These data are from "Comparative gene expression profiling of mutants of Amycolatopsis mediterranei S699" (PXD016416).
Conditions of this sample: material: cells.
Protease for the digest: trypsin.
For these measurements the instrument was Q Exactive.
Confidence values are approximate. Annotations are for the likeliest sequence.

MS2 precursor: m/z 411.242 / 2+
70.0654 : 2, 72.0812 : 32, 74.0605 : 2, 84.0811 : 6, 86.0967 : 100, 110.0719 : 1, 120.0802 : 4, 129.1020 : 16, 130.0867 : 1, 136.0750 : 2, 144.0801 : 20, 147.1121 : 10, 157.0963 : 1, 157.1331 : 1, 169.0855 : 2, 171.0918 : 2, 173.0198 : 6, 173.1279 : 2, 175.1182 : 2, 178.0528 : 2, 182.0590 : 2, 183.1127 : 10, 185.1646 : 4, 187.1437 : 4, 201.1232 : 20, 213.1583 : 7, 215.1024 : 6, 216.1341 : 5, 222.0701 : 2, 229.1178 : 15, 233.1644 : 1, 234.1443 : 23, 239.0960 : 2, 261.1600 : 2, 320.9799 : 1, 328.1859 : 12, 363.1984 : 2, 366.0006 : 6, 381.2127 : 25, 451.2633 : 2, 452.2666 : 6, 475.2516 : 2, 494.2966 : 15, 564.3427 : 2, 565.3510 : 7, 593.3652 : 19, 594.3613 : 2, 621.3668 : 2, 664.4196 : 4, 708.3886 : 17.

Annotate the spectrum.
  147.1121 y(1) +K
  234.1443 y(2) +S
  381.2127 y(3) +F
  494.2966 y(4) +L
  593.3652 y(5) +V
  708.3886 y(6) +D
  229.1178 b(2) +LD
  328.1859 b(3) +V
  129.1020 y(1)-18
  130.0867 y(1)-17
  216.1341 y(2)-18
  363.1984 y(3)-18
  201.1232 a(2)
  185.1646 internal VL-28
  213.1583 internal VL
  215.1024 internal DV
  233.1644 internal LF-28
  261.1600 internal LF
  475.2516 internal DVLF
  72.0812 Imm-V
  84.0811 Imm-K-17
  86.0967 Imm-L/I
  120.0802 Imm-F

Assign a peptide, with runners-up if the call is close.
LDVLFSK
Estimated confidence: confident, 99%

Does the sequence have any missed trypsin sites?
There are none.

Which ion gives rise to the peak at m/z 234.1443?
At m/z 234.1443 the ion is y(2), which denotes the last 2 residues (SK), charge 1+.